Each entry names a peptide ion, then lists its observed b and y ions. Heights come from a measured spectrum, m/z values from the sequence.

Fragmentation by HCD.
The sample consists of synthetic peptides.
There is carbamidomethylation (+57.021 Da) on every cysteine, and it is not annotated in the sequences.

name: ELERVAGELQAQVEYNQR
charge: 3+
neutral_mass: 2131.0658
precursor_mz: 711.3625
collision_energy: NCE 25
mz: [175.119, 243.134, 303.178, 355.167, 378.206, 404.701, 417.220, 442.727, 468.730, 499.269, 504.249, 528.278, 563.299, 568.278, 580.284, 598.817, 624.820, 627.346, 662.846, 698.383, 709.326, 712.381, 717.852, 755.405, 776.902, 808.395, 858.434, 884.447, 936.453, 945.477, 997.531, 1007.490, 1125.590, 1135.549, 1196.627, 1248.633, 1324.686]
intensity: [5, 6, 5, 1, 1, 3, 16, 6, 5, 11, 6, 4, 29, 2, 38, 28, 3, 4, 14, 17, 100, 14, 1, 5, 3, 75, 1, 53, 43, 2, 36, 46, 25, 7, 16, 1, 7]
ann: ["y1", "b2", "y2", "y5^2", "b7^2", "y6^2", "y3", "b8^2", "y7^2", "b9^2", "y8^2", "b4", "b10^2", "y9^2", "y4", "b11^2", "y10^2", "b5", "b12^2", "b6", "y5", "b13^2", "y12^2", "b7", "b14^2", "y6", "b15^2", "b8", "y7", "y16^2", "b9", "y8", "b10", "y9", "b11", "y10", "b12"]

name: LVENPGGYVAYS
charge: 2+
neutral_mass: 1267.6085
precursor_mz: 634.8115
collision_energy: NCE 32
mz: [106.050, 213.160, 269.113, 340.150, 342.202, 456.245, 610.320, 667.341, 813.378, 830.404, 929.473, 1000.510]
intensity: [24, 34, 93, 5, 14, 11, 6, 34, 47, 100, 52, 30]
ann: ["y1", "b2", "y2", "y3", "b3", "b4", "b6", "b7", "y8", "b8", "b9", "b10"]

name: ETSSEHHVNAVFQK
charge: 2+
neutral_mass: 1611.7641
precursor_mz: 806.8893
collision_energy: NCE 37
mz: [147.113, 231.098, 275.171, 318.130, 405.162, 422.240, 454.199, 471.761, 511.220, 534.204, 540.291, 546.739, 592.345, 596.273, 671.263, 706.388, 805.457, 808.322, 907.390, 942.516, 1021.433, 1079.574, 1092.470, 1191.539, 1338.607]
intensity: [58, 11, 37, 5, 5, 82, 10, 10, 61, 5, 13, 100, 12, 16, 60, 23, 21, 75, 54, 30, 40, 13, 67, 36, 17]
ann: ["y1", "b2", "y2", "b3", "b4", "y3", "b8^2", "y8^2", "b9^2", "b5", "y9^2", "b10^2", "y5", "b11^2", "b6", "y6", "y7", "b7", "b8", "y8", "b9", "y9", "b10", "b11", "b12"]

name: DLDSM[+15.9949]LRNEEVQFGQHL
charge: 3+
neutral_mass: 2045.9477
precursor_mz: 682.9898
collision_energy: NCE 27
mz: [132.102, 229.118, 269.161, 301.158, 344.145, 365.188, 414.722, 431.177, 454.241, 545.745, 601.309, 610.267, 678.836, 729.368, 735.378, 808.896, 828.436, 847.398, 852.412, 909.926, 957.479, 1090.483, 1219.526, 1318.594]
intensity: [9, 42, 27, 4, 17, 4, 3, 3, 25, 12, 40, 9, 10, 20, 15, 11, 17, 4, 34, 100, 7, 8, 15, 4]
ann: ["y1", "b2", "y2", "y5^2", "b3", "y6^2", "y7^2", "b4", "y4", "b9^2", "y5", "b10^2", "y11^2", "y6", "y12^2", "y13^2", "y7", "b7", "y14^2", "y15^2", "y8", "b9", "b10", "b11"]

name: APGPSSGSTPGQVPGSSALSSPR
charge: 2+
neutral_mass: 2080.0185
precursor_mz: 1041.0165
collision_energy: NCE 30
mz: [169.097, 175.119, 226.119, 272.172, 359.204, 410.203, 446.236, 554.257, 559.320, 630.357, 641.289, 670.352, 717.389, 742.337, 804.421, 861.442, 956.972, 958.495, 1057.564, 1123.538, 1242.644, 1339.696, 1440.744, 1527.776, 1584.798]
intensity: [8, 5, 3, 10, 8, 3, 8, 5, 5, 3, 6, 2, 4, 14, 2, 15, 40, 100, 18, 13, 15, 51, 6, 3, 3]
ann: ["b2", "y1", "b3", "y2", "y3", "b5", "y4", "b7", "y5", "y6", "b8", "y14^2", "y7", "b9", "y8", "y9", "y21^2", "y10", "y11", "b13", "y13", "y14", "y15", "y16", "y17"]